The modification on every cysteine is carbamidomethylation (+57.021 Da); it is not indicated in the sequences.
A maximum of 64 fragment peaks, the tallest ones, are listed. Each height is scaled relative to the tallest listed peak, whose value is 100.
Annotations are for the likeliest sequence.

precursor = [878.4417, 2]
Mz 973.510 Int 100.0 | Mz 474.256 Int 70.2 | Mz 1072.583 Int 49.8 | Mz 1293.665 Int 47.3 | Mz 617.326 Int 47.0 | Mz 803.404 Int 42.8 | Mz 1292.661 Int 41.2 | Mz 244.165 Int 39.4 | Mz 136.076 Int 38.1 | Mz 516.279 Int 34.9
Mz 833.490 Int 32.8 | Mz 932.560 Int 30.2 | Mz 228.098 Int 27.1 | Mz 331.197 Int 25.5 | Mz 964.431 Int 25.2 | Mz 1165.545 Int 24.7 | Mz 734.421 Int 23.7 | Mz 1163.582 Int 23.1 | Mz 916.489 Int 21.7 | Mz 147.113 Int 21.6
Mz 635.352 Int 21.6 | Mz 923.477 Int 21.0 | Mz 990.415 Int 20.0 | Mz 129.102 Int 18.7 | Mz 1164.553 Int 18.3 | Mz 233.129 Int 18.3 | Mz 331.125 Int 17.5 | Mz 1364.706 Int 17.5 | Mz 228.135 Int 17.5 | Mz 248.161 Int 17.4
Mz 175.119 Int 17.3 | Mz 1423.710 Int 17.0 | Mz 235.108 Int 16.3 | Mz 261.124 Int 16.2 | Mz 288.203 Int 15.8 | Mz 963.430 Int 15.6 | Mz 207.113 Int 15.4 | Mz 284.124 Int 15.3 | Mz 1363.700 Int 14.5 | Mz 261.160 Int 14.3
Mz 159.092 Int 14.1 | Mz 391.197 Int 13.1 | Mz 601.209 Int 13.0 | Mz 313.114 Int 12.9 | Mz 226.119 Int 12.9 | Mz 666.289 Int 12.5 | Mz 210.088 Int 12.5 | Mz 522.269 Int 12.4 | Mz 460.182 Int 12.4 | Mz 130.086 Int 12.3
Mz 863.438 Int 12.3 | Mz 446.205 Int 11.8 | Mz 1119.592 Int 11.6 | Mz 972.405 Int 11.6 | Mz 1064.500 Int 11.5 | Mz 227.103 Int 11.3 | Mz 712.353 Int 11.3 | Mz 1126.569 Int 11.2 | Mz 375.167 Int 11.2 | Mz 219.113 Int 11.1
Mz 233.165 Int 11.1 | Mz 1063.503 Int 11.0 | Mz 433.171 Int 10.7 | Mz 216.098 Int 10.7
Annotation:
- y1 +K, 147.113
- y2 +P, 244.165
- y3 +S, 331.197
- y5 +GQ, 516.279
- y6 +T, 617.326
- y7 +W, 803.404
- y8 +L, 916.489
- y9 +G, 973.510
- y10 +V, 1072.583
- y12 +GY, 1292.661
- y13 +A, 1363.700
- y1-H2O, 129.102
- y1-NH3, 130.086
- b3-H2O, 228.098
- b4-H2O, 375.167
- b5-H2O, 446.205
- b7-H2O, 666.289
- int. SF-CO, 207.113
- int. QS, 216.098
- int. FA, 219.113
- int. SF, 235.108
- int. AGYV, 391.197
- imm. Y, 136.076
- imm. W, 159.092
- y12 M+1, 1293.665
- y13 M+1, 1364.706
Proposed sequence: GTSFAGYVGLWTGQSPK
Conf.: firm
Mods: none | Formula: C81H118N20O24 | Error: +3.5 ppm | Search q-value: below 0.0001 | Order not fixed by the main ion series: G1-F4, G6-Y7, G13-Q14
Likely interfering peptide: IYSHEGTDSPADSDDIVVVLNNFK [z=3] - y4 522.269, y5 635.352, y6 734.421, y7 833.490, y8 932.560, b9 990.415

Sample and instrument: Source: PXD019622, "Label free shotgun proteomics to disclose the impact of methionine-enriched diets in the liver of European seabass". The specimen is from Dicentrarchus labrax. The sample: material: liver; time: 85 days of feeding. The peptides come from proteins digested with trypsin. Note that the instrument was Q Exactive.